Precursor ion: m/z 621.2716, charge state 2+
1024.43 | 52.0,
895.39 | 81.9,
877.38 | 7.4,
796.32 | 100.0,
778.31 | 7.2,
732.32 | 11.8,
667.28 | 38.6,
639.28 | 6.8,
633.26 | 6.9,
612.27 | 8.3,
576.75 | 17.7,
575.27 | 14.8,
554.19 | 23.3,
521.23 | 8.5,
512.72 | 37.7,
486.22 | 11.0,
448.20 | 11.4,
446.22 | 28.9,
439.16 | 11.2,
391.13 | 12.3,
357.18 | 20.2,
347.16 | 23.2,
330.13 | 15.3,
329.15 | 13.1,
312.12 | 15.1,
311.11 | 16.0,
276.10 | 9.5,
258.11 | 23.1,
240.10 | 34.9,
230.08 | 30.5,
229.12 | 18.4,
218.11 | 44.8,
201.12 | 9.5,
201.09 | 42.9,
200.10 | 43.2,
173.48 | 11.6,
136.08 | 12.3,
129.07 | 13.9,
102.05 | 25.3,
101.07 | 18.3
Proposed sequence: YM(+15.99)QDLEVEQA, almost certain, 99%
Modified residues: oxidation on M2; Elemental formula: C52H80N12O21S; Monoisotopic mass: 1240.5282 Da; Bonds covered: 7 of 9; From protein: Interferon regulatory factor 1 (IRF1, P10914); Neutral mass: 1240.529 Da; Order taken from the database: Y1-M2, Q9-A10
Identified fragments: 218.11 y2+, 347.16 y3+, 446.22 y4+, 575.27 y5+, 311.11 b2+, 439.16 b3+, 554.19 b4+, 667.28 b5+, 796.32 b6+, 895.39 b7+, 1024.43 b8+, 200.10 y2-H2O+, 201.09 y2-NH3+, 329.15 y3-H2O+, 330.13 y3-NH3+, 732.32 b6-CH4SO+, 778.31 b6-H2O+, 877.38 b7-H2O+, 639.28 a5+, 612.27 precursor-H2O++, 201.12 internal DL-CO, 229.12 internal DL, 240.10 internal EQ-H2O, 258.11 internal EQ, 276.10 internal M(+15.99)Q, 357.18 internal QDL, 391.13 internal M(+15.99)QD, 486.22 internal QDLE, 101.07 Q immonium, 102.05 E immonium, 136.08 Y immonium

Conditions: The sample under study is from Homo sapiens. The workflow contained no protease digestion step. Acquired on Orbitrap Fusion with HCD.